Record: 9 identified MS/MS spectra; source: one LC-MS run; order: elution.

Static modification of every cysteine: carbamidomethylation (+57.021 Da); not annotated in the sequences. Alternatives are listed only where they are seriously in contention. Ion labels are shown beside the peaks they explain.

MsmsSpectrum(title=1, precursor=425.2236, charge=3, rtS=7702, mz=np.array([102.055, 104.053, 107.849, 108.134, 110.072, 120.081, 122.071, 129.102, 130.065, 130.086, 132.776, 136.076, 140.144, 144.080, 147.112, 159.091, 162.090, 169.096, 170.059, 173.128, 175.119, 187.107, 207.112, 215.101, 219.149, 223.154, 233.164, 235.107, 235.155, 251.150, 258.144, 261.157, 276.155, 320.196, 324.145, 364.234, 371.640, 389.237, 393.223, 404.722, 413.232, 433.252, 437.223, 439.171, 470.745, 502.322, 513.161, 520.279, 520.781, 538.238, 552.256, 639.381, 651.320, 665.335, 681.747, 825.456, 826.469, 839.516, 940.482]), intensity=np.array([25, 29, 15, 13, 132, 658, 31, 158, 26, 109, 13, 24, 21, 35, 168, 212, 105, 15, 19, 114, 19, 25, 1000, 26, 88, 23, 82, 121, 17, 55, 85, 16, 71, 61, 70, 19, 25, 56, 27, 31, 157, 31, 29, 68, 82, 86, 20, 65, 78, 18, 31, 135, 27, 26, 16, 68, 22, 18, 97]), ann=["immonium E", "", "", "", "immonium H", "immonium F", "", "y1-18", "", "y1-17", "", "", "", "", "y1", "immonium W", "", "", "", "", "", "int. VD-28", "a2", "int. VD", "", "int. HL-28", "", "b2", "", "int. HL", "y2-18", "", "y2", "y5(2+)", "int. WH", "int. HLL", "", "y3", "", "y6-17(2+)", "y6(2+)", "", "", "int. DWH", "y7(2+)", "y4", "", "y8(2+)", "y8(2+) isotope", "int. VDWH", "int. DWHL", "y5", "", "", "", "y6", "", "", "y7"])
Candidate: SFVDWHLLEK
Conf.: 99%
Could also be: none
Modified residues: none; Formula: C61H88N14O16; Calculated monoisotopic mass: 1272.6503 Da; Precursor error: -1.0 ppm; Explained intensity: 81%

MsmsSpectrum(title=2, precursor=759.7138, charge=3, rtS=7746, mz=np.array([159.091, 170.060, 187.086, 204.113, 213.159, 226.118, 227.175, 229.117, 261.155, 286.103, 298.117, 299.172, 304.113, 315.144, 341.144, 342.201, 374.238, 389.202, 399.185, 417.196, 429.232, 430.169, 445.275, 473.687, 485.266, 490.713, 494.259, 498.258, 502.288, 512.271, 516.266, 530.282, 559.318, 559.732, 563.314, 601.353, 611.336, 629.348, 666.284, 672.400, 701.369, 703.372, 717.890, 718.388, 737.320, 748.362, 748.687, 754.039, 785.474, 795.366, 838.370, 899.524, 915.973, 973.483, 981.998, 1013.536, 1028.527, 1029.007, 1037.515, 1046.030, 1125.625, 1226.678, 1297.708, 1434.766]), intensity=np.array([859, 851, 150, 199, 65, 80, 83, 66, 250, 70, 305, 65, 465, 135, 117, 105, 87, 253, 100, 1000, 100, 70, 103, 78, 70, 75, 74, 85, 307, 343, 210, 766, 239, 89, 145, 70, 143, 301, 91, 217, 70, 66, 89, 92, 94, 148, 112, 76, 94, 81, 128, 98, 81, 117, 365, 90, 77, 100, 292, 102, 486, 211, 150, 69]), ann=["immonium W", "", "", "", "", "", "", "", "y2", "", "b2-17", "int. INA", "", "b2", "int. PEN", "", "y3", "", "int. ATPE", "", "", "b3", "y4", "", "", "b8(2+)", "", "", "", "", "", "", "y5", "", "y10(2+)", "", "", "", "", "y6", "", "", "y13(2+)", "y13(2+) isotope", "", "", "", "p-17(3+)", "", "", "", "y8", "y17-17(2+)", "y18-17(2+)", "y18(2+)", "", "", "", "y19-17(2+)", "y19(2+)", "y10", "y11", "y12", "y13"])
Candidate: WQDQEGVHATPENLINALNK
Conf.: 99%
Could also be: none
Modified residues: none; Formula: C99H153N29O33; Calculated monoisotopic mass: 2276.1186 Da; Precursor error: +0.4 ppm; Explained intensity: 41%

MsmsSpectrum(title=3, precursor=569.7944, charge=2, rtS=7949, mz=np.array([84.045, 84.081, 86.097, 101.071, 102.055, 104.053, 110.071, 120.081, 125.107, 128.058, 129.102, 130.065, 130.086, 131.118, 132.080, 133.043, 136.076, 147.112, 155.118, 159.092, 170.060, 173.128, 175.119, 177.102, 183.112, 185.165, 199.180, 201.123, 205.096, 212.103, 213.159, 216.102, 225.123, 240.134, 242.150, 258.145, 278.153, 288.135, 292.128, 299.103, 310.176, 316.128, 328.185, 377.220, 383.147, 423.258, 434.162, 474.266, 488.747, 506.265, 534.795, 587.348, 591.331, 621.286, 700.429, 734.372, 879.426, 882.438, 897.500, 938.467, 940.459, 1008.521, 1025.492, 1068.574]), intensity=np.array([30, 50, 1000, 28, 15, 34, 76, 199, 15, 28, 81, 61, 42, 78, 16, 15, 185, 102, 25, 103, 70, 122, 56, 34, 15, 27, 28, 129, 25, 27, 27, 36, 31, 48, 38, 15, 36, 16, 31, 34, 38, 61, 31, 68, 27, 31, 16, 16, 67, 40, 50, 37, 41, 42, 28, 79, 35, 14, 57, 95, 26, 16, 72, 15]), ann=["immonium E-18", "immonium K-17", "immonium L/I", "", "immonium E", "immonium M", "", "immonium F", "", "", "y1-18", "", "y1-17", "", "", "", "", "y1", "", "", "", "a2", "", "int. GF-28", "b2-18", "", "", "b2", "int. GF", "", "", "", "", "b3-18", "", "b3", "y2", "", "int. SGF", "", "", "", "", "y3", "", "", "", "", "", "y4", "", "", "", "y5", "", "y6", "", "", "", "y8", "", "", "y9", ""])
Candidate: LSGFLDEVMK
Conf.: 99%
Could also be: none
Modified residues: none; Formula: C51H83N11O16S; Calculated monoisotopic mass: 1137.5740 Da; Precursor error: +0.2 ppm; Explained intensity: 60%

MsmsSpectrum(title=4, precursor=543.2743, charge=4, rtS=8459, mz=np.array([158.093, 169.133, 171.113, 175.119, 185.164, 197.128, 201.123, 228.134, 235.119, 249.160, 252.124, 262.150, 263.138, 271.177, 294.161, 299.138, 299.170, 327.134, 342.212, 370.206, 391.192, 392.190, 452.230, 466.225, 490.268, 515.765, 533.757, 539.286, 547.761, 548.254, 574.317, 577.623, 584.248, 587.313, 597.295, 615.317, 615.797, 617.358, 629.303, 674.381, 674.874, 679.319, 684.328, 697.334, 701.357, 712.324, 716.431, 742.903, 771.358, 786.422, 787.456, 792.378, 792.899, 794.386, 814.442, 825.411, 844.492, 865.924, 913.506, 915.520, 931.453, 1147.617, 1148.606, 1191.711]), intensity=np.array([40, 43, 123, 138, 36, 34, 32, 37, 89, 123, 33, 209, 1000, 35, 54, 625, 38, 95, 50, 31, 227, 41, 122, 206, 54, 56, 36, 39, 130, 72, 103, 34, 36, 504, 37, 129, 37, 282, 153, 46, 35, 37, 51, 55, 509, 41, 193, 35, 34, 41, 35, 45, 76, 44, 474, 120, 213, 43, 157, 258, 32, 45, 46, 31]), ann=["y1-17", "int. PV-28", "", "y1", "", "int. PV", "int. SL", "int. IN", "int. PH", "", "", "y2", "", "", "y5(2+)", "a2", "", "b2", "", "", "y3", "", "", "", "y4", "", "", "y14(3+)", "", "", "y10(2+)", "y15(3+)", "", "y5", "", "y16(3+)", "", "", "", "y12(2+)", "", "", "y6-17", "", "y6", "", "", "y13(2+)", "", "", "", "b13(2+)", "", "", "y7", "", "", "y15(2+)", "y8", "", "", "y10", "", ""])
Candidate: YYLDMHSLPHVINPVESR
Conf.: 99%
Could also be: none
Modified residues: none; Formula: C98H148N26O28S; Calculated monoisotopic mass: 2169.0677 Da; Precursor error: +0.2 ppm; Explained intensity: 50%

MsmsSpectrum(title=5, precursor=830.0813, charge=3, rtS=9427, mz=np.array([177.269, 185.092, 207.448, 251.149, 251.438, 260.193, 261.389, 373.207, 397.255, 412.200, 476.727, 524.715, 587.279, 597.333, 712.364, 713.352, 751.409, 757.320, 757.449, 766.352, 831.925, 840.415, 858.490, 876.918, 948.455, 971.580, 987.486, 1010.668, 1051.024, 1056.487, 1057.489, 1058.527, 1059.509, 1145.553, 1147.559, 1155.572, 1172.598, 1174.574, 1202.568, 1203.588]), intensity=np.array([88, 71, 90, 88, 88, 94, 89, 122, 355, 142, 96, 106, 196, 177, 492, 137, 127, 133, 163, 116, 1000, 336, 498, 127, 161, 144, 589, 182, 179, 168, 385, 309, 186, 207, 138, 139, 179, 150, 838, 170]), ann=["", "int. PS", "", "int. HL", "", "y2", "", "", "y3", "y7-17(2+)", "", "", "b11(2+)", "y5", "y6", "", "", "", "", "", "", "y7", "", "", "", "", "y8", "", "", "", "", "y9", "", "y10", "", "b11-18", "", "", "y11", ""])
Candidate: GPSFFLSHQTALGSAFQDAEHLK
Conf.: 90%
Could also be: none
Modified residues: none; Formula: C113H166N30O34; Calculated monoisotopic mass: 2487.2183 Da; Precursor error: +1.5 ppm; Explained intensity: 45%

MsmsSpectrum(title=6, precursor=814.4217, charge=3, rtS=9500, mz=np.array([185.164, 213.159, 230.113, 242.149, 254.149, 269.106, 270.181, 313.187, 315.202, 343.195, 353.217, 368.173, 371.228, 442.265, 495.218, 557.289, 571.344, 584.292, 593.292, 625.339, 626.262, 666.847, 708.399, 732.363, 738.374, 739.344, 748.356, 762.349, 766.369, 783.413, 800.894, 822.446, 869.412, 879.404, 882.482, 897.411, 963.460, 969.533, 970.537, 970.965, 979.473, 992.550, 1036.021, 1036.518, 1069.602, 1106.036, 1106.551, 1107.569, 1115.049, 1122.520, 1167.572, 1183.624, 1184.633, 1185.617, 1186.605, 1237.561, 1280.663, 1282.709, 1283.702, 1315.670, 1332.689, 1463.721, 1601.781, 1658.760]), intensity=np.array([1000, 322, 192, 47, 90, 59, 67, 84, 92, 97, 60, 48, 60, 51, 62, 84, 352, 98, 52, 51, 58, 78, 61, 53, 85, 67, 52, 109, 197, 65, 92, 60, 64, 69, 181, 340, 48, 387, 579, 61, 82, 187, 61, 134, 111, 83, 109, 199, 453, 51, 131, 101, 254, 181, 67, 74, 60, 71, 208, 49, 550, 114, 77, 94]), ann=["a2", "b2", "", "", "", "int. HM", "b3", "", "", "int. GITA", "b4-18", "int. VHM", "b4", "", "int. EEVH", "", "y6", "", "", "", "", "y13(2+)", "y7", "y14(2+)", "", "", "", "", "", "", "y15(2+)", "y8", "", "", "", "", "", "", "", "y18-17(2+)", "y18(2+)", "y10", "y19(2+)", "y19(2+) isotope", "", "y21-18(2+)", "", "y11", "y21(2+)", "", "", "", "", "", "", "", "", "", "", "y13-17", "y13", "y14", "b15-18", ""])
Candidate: VIGTLEEVHMPQN(deam)GINHPGITAL
Conf.: 98%
Could also be: none
Modified residues: deamidation on N13; Formula: C107H173N29O34S; Calculated monoisotopic mass: 2440.2420 Da; Precursor error: +0.5 ppm; Explained intensity: 49%

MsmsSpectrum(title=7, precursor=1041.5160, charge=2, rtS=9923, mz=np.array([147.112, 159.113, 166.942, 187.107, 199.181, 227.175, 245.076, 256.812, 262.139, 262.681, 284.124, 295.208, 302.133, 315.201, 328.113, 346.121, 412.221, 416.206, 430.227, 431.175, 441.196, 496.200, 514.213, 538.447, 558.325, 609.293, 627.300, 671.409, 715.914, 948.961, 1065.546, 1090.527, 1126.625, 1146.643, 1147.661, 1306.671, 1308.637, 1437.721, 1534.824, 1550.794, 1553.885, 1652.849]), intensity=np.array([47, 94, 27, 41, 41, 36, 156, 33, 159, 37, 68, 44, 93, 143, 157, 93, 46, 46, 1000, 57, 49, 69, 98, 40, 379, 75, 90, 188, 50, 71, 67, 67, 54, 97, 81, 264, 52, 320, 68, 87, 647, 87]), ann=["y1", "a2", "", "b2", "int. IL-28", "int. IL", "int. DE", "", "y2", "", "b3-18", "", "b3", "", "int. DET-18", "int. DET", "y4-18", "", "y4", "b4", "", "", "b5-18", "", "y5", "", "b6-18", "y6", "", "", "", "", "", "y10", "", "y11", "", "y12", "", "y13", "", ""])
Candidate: SVDETLMCSFQILKPADK
Conf.: 99%
Could also be: none
Modified residues: only the fixed ones; Formula: C90H148N22O30S2; Calculated monoisotopic mass: 2081.0173 Da; Precursor error: +0.1 ppm; Explained intensity: 67%

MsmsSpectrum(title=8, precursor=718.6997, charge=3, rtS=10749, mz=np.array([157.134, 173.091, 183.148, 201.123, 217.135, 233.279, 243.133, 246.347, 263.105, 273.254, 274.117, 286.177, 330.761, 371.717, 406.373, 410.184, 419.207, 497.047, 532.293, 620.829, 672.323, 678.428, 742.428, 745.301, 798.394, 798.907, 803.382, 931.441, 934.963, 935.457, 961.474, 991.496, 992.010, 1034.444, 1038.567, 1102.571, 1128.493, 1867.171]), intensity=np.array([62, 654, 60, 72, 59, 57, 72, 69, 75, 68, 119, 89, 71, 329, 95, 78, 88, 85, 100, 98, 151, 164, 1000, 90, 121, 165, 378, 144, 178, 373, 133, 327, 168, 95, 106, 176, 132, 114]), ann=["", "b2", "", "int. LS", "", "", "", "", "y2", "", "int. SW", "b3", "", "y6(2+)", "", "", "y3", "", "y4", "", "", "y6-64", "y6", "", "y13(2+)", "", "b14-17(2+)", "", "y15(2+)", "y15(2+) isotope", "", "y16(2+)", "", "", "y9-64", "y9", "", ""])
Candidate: TALSWLDQHCSLPILRPM(ox)
Conf.: 90%
Could also be: none
Modified residues: oxidation on M18; Formula: C95H152N26O27S2; Calculated monoisotopic mass: 2153.0762 Da; Precursor error: +0.5 ppm; Explained intensity: 68%

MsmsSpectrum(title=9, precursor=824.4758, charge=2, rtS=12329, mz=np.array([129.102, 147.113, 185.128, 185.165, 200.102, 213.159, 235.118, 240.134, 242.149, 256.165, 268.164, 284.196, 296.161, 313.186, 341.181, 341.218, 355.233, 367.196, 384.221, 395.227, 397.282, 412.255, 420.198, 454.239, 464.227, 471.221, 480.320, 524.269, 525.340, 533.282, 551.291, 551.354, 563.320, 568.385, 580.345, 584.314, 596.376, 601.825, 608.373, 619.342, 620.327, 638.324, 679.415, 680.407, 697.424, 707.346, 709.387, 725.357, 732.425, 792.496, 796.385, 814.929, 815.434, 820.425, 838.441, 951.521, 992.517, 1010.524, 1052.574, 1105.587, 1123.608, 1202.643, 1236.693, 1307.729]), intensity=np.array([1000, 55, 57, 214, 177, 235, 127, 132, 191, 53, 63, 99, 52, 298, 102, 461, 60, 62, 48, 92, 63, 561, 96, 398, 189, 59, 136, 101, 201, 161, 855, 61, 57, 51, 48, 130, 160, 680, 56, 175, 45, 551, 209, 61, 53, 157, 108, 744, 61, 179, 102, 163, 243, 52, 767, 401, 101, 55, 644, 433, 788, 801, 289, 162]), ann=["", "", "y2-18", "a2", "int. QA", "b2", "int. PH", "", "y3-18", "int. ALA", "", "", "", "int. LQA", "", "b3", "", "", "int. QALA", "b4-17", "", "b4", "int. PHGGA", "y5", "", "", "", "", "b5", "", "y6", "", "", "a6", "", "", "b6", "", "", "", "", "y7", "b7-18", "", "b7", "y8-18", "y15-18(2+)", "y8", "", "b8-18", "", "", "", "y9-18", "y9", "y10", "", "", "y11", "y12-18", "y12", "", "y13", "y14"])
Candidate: VLQALATLLSSPHGGAL
Conf.: 99%
Could also be: none
Modified residues: none; Formula: C74H126N20O22; Calculated monoisotopic mass: 1646.9356 Da; Precursor error: +0.9 ppm; Explained intensity: 65%

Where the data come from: The sample derives from Homo sapiens. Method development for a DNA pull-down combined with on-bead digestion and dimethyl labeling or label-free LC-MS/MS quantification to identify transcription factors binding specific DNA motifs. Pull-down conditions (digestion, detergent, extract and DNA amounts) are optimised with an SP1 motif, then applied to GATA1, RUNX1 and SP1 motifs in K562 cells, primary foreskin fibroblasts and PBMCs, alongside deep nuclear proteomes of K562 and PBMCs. Sample conditions: strain: K562; treatment: none (nuclear proteome); extract: nuclear extract, FASP digest; method: label-free, SAX fractionation; fraction: SAX pH 5. Fragmentation method: HCD.